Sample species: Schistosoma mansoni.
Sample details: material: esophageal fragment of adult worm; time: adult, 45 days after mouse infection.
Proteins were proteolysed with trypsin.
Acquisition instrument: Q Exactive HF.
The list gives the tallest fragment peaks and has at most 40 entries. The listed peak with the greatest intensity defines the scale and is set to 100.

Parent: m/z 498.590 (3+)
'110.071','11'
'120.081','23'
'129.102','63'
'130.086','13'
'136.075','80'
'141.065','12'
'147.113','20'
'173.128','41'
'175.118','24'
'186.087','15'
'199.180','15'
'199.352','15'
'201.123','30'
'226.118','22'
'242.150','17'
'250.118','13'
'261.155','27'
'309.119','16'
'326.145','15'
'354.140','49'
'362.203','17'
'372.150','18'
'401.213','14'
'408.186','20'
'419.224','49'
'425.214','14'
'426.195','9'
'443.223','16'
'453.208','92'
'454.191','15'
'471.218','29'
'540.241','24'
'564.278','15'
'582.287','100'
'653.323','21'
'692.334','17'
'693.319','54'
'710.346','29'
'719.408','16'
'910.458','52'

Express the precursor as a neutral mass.
With 1.00728 as the proton mass, (m/z − 1.00728) × 3 = 1492.748 Da.

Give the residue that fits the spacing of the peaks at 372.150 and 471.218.
Here the gap is 99.068, a match for valine (V) with its residue mass of 99.068.

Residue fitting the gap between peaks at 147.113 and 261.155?
The separation is 114.042, consistent with asparagine (N) at residue mass 114.043.

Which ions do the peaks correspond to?
147.113	y1+
261.155	y2+
362.203	y3+
419.224	y4+
582.287	y5+
710.346	y6+
910.458	y8+
372.150	b4+
471.218	b5+
129.102	y1-H2O+
130.086	y1-NH3+
401.213	y4-H2O+
564.278	y5-H2O+
692.334	y6-H2O+
693.319	y6-NH3+
354.140	b4-H2O+
453.208	b5-H2O+
454.191	b5-NH3+
653.323	b7-H2O+
443.223	a5+
173.128	IS-CO internal
186.087	AN internal
201.123	IS internal
242.150	LQ internal
136.075	imm. Y

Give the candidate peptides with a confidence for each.
EGANVISLQYGTNK
Assignment confidence: very high, 99%

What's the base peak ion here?
That's y5+ at m/z 582.287, in other words the last 5 residues (YGTNK), charge 1+.

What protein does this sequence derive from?
Transgelin (A0A913KVP0), residues 160 to 173; the same sequence is also encoded elsewhere (other genes: 2).